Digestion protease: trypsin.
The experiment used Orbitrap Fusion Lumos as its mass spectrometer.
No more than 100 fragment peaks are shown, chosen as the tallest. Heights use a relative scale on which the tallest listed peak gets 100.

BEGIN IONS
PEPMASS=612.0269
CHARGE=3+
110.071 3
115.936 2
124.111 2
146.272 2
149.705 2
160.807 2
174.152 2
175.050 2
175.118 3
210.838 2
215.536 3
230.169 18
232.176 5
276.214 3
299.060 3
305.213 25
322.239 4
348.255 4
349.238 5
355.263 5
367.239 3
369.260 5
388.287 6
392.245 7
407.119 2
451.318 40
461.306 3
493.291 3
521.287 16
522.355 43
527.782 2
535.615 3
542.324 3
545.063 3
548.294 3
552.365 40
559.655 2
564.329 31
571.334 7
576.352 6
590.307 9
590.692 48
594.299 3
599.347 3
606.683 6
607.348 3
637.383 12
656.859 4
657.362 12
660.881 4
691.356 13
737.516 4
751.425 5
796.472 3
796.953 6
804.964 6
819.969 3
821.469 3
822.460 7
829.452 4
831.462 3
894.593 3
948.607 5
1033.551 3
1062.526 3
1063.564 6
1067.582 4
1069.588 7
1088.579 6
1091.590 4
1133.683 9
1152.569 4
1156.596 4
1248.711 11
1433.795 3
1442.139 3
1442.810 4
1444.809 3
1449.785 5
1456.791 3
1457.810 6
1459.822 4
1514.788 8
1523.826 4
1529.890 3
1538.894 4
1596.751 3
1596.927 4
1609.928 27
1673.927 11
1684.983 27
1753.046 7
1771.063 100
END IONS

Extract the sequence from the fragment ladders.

The precursor has m/z 612.0269 and charge 3+, which gives a neutral mass of 1833.059 Da.

We read the y series from the C-terminus, starting from water plus a proton (19.018):
y1 451.318: +432.300 = K(+304.21)
y2 522.355: +71.037 = A
y3 637.383: +115.028 = a mass that would fit D
y4 751.425: +114.042 = N
y5 822.460: +71.035 = A
Final y -> MH+: 1011.61 = a gap that this step does not resolve

From these steps alone: {1011.61}AN{115.028}AK(tmtpro).

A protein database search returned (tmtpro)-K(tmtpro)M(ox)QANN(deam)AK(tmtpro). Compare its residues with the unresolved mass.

1011.61 = (tmtpro)-K(tmtpro)M(ox)Q (calculated 1011.603)
115.028 = N(deam) (calculated 115.027)
Total: 1833.060 Da calculated, 1833.059 Da from the precursor.

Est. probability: 99%
What each peak is:
m/z 451.318: y1
m/z 522.355: y2
m/z 637.383: y3
m/z 751.425: y4
m/z 822.460: y5
m/z 737.516: b1
m/z 369.260: b1(2+)
m/z 542.324: b4(2+)
m/z 599.347: b5(2+)
m/z 656.859: b6(2+)
m/z 1033.551: y7-CH4SO
m/z 948.607: b3-CH4SO
m/z 1133.683: b5-CH4SO
m/z 1248.711: b6-CH4SO
m/z 590.692: precursor-CH4SO(3+)
m/z 305.213: cleaved tag